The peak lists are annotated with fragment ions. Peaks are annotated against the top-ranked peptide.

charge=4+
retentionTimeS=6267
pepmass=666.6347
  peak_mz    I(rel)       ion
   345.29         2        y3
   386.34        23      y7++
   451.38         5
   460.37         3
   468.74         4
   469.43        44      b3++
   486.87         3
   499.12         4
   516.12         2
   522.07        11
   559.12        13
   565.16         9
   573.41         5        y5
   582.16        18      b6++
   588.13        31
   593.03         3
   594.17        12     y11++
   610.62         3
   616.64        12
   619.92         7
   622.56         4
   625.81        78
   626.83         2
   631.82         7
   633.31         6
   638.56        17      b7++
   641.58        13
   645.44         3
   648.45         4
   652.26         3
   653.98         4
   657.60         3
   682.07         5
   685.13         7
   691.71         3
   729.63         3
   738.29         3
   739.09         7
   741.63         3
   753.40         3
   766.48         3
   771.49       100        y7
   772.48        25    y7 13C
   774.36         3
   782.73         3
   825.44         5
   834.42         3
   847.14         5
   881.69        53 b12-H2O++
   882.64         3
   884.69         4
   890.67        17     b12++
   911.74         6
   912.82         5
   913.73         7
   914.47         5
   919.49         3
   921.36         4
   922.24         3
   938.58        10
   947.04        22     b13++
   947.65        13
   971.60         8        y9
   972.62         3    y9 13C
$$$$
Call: [+304.2071]-SLK[+304.2071]PGALSNSESIPTIDGLR (99%)
Mods: a TMTpro tag on the N-terminus and a TMTpro tag on K3 | Elemental formula: C104[13C]14H201N27[15N]4O37 | Calculated monoisotopic mass: 2662.5151 Da | Mass error: -2.0 ppm | Cleavages seen: 9 of 19 | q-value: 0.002 | Source protein: STAM-binding protein (STAMBP, O95630) | Position in protein: 236-255 | Species: Homo sapiens | Observed mass: 2662.510 Da | Order not shown by the fragments: S1-K3, P4-A6, S8-N9, S10-E11, P14-T15, I16-D17, G18-R20

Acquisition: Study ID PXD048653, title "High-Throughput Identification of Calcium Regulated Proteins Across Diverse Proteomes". Species sampled: Homo sapiens. Proteome integral solubility alteration (PISA) thermal stability assays were used to find proteins whose thermostability changes with calcium, across human cell lysate, yeast lysate and mouse mitochondria. In these runs, HEK293T lysates treated with EGTA, calcium, magnesium or calcium plus magnesium were heated over a 42-62 °C gradient, and the soluble fractions were TMTpro-multiplexed and fractionated. Sample conditions: strain: HEK293T; material: cell lysate, soluble fraction after heating; treatment: thermal gradient 42-62 °C (PISA); fraction: 2. The proteins underwent trypsin digestion. For these measurements the instrument was Orbitrap Eclipse and fragmentation was done by CID. Fragment tolerance: 0.5 m/z.